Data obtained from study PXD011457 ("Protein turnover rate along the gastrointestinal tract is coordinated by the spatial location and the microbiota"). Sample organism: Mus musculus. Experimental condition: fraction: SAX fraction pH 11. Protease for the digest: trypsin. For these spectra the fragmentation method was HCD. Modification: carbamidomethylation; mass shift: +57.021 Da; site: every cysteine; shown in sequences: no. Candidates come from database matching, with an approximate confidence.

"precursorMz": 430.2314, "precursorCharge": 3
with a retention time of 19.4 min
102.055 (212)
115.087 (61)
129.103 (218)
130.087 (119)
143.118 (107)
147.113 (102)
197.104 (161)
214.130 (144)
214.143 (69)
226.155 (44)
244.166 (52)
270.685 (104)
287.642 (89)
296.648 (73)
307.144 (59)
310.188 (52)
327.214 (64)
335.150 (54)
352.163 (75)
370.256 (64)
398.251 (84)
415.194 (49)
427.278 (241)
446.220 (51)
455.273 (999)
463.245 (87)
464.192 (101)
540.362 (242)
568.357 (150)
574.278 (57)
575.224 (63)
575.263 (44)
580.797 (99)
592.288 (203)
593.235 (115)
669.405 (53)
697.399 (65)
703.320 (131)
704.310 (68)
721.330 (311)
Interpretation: GRLAGIEERCK
Certainty: 0.99
Modifications: only the fixed ones | Molecular formula: C52H93N19O17S | Error: +0.5 ppm | Intensity explained: 84% | Bonds covered: 9 of 10 | From protein: Spectrin beta chain, non-erythrocytic 1 (Sptbn1, Q62261) | Order not fixed by the main ion series: G1-R2
Labelled peaks:
- 102.055: E immonium
- 129.103: y1-H2O
- 130.087: y1-NH3
- 147.113: y1
- 197.104: b2-NH3
- 214.130: b2
- 287.642: y4-H2O(2+)
- 296.648: y4(2+)
- 307.144: y2
- 310.188: b3-NH3
- 327.214: b3
- 352.163: y5-H2O(2+)
- 370.256: a4
- 398.251: b4
- 415.194: internal-EER
- 427.278: a5
- 446.220: y7(2+)
- 455.273: b5
- 463.245: y3
- 540.362: a6
- 568.357: b6
- 574.278: y4-H2O
- 575.224: internal-EERC
- 575.263: y4-NH3
- 592.288: y4
- 669.405: a7
- 697.399: b7
- 703.320: y5-H2O
- 704.310: y5-NH3
- 721.330: y5